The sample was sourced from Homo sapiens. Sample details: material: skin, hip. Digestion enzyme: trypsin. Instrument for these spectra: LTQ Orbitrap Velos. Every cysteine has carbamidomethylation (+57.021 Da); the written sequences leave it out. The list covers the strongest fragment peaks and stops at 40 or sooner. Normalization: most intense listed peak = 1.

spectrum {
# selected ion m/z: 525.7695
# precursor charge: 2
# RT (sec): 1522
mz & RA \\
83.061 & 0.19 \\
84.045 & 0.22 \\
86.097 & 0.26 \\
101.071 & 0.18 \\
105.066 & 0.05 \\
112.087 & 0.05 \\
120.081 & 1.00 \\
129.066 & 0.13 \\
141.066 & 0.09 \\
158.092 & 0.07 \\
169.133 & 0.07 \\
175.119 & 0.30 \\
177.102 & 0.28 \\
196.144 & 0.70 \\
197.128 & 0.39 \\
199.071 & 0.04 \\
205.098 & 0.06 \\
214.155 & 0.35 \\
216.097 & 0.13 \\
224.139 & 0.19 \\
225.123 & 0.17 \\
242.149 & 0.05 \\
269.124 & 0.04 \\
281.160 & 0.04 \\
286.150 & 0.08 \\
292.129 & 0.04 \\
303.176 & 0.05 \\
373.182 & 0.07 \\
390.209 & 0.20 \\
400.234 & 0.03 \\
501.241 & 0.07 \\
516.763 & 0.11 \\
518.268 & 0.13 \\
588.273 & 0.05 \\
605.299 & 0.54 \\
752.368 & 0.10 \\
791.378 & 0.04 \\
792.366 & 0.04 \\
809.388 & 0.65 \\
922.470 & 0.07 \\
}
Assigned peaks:
84.05	immonium Q-NH3
86.10	immonium L/I
101.07	a1
112.09	immonium R-NH3
120.08	immonium F
158.09	y1-NH3
175.12	y1
177.10	int GF-CO
205.10	int GF
214.16	a2
216.10	int SQ
224.14	b2-H2O
225.12	b2-NH3
242.15	b2
281.16	b3-H2O
286.15	y2-NH3
292.13	int GFS
303.18	y2
373.18	y3-NH3
390.21	y3
501.24	y4-NH3
516.76	precursor-H2O++
518.27	y4
588.27	y5-NH3
605.30	y5
752.37	y6
791.38	y7-H2O
792.37	y7-NH3
809.39	y7
922.47	y8
Potential peptides:
1) QLGFSQSQR - firm
Theoretical neutral mass: 1049.5254 Da
Mass error: -0.9 ppm
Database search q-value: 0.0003
Protein: Filaggrin (FLG, P20930)
Order taken from the database: none